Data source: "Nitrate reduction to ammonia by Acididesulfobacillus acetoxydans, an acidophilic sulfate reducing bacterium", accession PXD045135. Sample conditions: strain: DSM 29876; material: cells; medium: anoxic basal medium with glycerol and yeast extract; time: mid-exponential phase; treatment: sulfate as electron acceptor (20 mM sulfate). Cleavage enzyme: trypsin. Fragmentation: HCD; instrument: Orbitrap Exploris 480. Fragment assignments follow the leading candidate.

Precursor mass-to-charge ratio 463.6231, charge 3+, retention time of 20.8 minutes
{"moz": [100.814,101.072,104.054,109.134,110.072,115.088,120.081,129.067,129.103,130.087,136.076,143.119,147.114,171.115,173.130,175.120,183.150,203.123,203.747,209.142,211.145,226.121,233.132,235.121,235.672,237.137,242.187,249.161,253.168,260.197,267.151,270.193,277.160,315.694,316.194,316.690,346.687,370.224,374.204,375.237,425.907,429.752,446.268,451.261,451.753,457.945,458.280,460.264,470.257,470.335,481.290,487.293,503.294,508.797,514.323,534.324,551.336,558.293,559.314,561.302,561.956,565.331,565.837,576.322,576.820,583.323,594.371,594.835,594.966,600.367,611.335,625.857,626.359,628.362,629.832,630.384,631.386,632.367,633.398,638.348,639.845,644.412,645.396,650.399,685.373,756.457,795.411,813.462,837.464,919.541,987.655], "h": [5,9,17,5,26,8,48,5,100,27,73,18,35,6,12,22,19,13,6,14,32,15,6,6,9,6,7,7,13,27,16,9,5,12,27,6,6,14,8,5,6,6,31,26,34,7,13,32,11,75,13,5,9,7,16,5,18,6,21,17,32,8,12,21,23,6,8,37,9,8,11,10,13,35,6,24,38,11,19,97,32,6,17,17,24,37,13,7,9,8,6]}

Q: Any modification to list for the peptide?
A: No, none.

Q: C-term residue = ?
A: That is lysine (K).

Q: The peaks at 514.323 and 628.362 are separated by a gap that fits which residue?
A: Measured gap 114.039 versus residue mass 114.043: a match to asparagine (N).

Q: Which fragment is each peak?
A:
104.054  M immonium
129.103  y1-H2O
130.087  y1-NH3
136.076  Y immonium
147.114  y1
235.672  y4 2+
242.187  y2-H2O
253.168  b2-NH3
260.197  y2
270.193  b2
370.224  b6-NH3 2+
429.752  y7-NH3 2+
451.261  b7-H2O 2+
451.753  b7-NH3 2+
457.945  prec-NH3 3+
460.264  b7 2+
470.335  y4
487.293  internal-YPLI
508.797  b8 2+
514.323  b4
565.331  b9 2+
600.367  a5
611.335  b5-NH3
628.362  b5
633.398  y5
756.457  b6

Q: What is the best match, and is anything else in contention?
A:
- IRLMNKYPLIK [99%]

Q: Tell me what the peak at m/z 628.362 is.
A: The identity of the m/z 628.362 peak is b5: the first 5 residues (IRLMN), charge 1+.